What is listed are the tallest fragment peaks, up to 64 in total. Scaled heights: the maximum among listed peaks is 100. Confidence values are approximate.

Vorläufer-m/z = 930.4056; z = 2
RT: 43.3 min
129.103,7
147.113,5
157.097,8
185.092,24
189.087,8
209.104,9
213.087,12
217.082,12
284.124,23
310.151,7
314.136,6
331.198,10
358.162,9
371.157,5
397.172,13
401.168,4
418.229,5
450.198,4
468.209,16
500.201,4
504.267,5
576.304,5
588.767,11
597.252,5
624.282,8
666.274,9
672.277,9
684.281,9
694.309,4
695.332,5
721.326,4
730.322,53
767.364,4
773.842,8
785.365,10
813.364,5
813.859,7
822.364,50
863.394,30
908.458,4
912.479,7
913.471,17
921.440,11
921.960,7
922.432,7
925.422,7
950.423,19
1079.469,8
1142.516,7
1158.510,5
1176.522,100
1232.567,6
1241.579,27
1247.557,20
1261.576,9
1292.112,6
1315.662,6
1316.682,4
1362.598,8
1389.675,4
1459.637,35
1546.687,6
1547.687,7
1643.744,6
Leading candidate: SEPSPDAPESPSSC[Propionamide]SPSK
How sure: likely
Observed mass: 1858.797 Da
Ion assignments: 129.103: y(1)-H2O; 147.113: y(1); 157.097: int(PS-CO); 185.092: int(PS); 189.087: a(2); 213.087: int(PD); 217.082: b(2); 284.124: int(PDA); 314.136: b(3); 331.198: y(3); 371.157: int(SPDA); 397.172: int(PSPD); 401.168: b(4); 418.229: y(4); 468.209: int(PSPDA); 588.767: y(11) 2+; 597.252: int(PDAPES); 624.282: y(12) 2+; 666.274: b(7)-H2O; 684.281: b(7); 721.326: y(14)-H2O 2+; 730.322: y(14) 2+; 773.842: y(15) 2+; 813.364: y(16)-H2O 2+; 813.859: y(16)-NH3 2+; 822.364: y(16) 2+; 863.394: y(8); 950.423: y(9); 1079.469: y(10); 1158.510: y(11)-H2O; 1176.522: y(11); 1247.557: y(12); 1362.598: y(13); 1459.637: y(14); 1546.687: y(15); 1547.687: y(15) iso1

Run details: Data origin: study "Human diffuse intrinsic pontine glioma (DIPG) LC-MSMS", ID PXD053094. Sample source (organism): Homo sapiens. Conditions of this sample: material: anti-Flag immunoprecipitate from whole-cell lysate; extract: Flag affinity pull-down, SDS-PAGE gel bands. Proteins were proteolysed with trypsin. The instrument was Q Exactive HF, and the fragmentation method was HCD.